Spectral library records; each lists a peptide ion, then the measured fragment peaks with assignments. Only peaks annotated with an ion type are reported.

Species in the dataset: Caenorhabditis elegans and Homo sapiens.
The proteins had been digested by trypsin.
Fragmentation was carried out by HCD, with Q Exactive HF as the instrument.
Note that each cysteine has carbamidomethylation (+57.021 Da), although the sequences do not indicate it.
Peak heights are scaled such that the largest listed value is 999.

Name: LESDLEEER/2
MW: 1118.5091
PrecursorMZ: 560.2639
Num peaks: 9
84.045 140 imm E-H2O
86.097 999 imm L/I
102.055 176 imm E
175.119 215 y1
215.140 245 a2
243.133 129 b2
562.249 52 y4
675.337 80 y5
877.395 147 y7
Confidence: 99%

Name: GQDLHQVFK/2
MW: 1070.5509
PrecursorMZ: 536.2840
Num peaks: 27
84.045 185 imm Q-NH3
84.081 576 imm K-NH3
86.097 671 imm L/I
101.072 114 imm Q
110.072 510 imm H
120.081 867 imm F
129.102 954 y1-H2O
130.087 657 y1-NH3
147.113 999 y1
169.061 384 b2-NH3
186.087 574 b2
251.149 120 internal LH
266.125 257 internal HQ
284.088 259 b3-NH3
294.181 447 y2
301.114 384 b3
365.194 151 internal HQV
366.176 149 internal DLH
494.235 295 internal QDLH
503.296 103 y4-H2O
504.283 104 y4-NH3
521.312 167 y4
551.256 124 b5
658.369 255 y5
679.319 163 b6
778.396 127 b7
886.474 192 y7
Confidence: 99%

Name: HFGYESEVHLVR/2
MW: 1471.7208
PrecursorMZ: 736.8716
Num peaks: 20
102.056 78 imm E
110.072 999 imm H
112.087 58 imm R-NH3
120.081 199 imm F
136.076 315 imm Y
175.120 290 y1
201.123 110 internal EV-CO
217.083 86 internal ES
229.119 69 internal EV
257.140 451 a2
285.135 476 b2
324.144 79 b3-H2O
524.330 64 y4
623.396 77 y5
727.853 63 precursor-H2O++
839.472 105 y7
968.502 92 y8
1131.595 64 y9
1188.602 582 y10
1335.674 298 y11
Confidence: 99%

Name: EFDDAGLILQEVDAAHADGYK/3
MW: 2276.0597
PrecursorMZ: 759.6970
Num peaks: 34
199.181 261 internal LI-CO
227.175 202 internal LI
231.062 200 internal DD
242.150 541 internal LQ
244.093 233 internal DAG
249.123 999 a2
258.109 199 internal QE
259.108 547 b2-H2O
284.197 322 internal GLI
302.098 168 internal DDA
355.234 183 internal ILQ
357.177 275 internal QEV
359.120 325 internal DDAG
367.199 243 y3
371.193 196 internal LQE
374.135 388 b3-H2O
472.206 251 internal QEVD
482.225 196 y4
489.162 512 b4-H2O
553.265 281 y5
560.199 232 b5-H2O
617.221 408 b6-H2O
643.296 165 y12-H2O++
643.790 323 y12-NH3++
690.322 461 y6
708.842 160 y13++
761.357 246 y7
832.396 326 y8
947.422 557 y9
1046.491 468 y10
1175.534 536 y11
1286.570 302 y12-NH3
1303.594 272 y12
1416.678 336 y13
Confidence: 99%

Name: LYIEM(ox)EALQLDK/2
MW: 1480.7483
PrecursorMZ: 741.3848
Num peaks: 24
102.055 97 imm E
129.103 343 y1-H2O
130.087 236 y1-NH3
136.076 923 imm Y
147.113 543 y1
201.124 87 internal LD-CO
215.139 148 internal IE-CO
229.121 84 internal LD
243.133 109 internal IE
249.160 999 a2
262.141 159 y2
277.086 82 internal EM(ox)
277.155 667 b2
375.223 138 y3
486.256 85 y4-NH3
503.283 144 y4
616.371 106 y5
687.404 116 y6
816.451 126 y7
963.489 113 y8
1028.534 181 y9-CH4SO
1092.525 162 y9
1141.608 130 y10-CH4SO
1205.613 85 y10
Confidence: 99%